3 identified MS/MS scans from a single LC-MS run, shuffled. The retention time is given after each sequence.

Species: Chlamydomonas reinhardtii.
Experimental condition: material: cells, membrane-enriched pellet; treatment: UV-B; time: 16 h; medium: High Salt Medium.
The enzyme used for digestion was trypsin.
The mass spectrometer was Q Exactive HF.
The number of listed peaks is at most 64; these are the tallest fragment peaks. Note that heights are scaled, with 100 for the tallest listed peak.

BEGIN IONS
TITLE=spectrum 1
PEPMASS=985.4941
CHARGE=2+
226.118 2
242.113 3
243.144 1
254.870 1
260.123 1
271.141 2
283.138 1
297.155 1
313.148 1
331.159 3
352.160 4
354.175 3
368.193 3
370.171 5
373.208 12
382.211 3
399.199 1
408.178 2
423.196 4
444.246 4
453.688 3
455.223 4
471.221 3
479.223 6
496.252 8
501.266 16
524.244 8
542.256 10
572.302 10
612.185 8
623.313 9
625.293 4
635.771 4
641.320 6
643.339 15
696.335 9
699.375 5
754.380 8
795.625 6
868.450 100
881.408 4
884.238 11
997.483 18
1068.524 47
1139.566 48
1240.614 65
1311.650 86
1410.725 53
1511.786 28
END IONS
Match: STAAGATVATAAEPQAAGAPEK
Conf.: 99%
Alternative assignments: nothing close
Marked peaks:
ion	m/z
int(PQ)	226.12
b(3)-H2O	242.11
b(3)	260.12
int(QAA)	271.14
int(PQA)	297.16
b(4)-H2O	313.15
b(4)	331.16
int(PQAA)	368.19
b(5)-H2O	370.17
y(3)	373.21
y(4)	444.25
int(PQAAGA)	496.25
y(5)	501.27
b(7)-H2O	542.26
y(6)	572.30
b(8)-H2O	641.32
y(7)	643.34
y(9)	868.45
y(11)	1068.52
y(12)	1139.57
y(13)	1240.61
y(14)	1311.65
y(15)	1410.73
RT (min): 13.7

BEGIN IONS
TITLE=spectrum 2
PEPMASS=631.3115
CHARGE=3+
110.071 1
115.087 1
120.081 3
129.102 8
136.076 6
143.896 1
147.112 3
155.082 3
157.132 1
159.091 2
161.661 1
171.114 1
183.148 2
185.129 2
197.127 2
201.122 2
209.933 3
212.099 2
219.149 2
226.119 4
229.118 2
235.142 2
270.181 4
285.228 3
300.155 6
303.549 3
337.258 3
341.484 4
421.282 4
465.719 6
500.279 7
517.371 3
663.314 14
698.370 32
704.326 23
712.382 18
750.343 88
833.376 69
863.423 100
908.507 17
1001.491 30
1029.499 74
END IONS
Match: GIDRFDEPVLSM[+31.9898]RPLD
Conf.: 90%
Alternative assignments: nothing close
Marked peaks:
ion	m/z
immonium F	120.08
b(2)	171.11
int(PV)	197.13
int(LS)	201.12
y(2)-H2O	229.12
b(8)^2+	465.72
y(4)	500.28
y(5)	663.31
b(6)	704.33
y(6)	750.34
b(7)	833.38
y(7)	863.42
b(9)	1029.50
RT (min): 48.4

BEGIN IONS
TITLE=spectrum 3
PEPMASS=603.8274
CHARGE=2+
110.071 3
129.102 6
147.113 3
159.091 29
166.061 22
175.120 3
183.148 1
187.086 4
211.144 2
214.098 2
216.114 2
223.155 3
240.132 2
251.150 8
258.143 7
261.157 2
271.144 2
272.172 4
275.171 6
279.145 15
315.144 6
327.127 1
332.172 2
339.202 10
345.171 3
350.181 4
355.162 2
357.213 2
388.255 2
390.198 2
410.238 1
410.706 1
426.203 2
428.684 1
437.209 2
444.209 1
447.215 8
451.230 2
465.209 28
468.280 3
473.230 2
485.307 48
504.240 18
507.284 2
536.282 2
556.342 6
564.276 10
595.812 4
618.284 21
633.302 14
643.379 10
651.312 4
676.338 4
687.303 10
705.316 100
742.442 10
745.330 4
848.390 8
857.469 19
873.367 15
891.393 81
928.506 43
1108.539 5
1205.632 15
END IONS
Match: [+27.9949]-HIADVSAPLQK
Conf.: 90%
Alternative assignments: nothing close
Marked peaks:
ion	m/z
immonium H	110.07
y(1)-H2O	129.10
y(1)	147.11
b(1)	166.06
int(PL-CO)	183.15
int(PL)	211.14
a(2)	251.15
y(2)-NH3	258.14
y(2)	275.17
b(2)	279.15
b(3)-H2O	332.17
int(PLQ)	339.20
b(3)	350.18
y(3)	388.26
int(APLQ)	410.24
b(4)	465.21
y(4)-NH3	468.28
y(4)	485.31
a(5)	536.28
y(5)	556.34
b(5)	564.28
b(6)-H2O	633.30
y(6)	643.38
b(6)	651.31
y(7)	742.44
y(8)	857.47
y(9)	928.51
RT (min): 21.9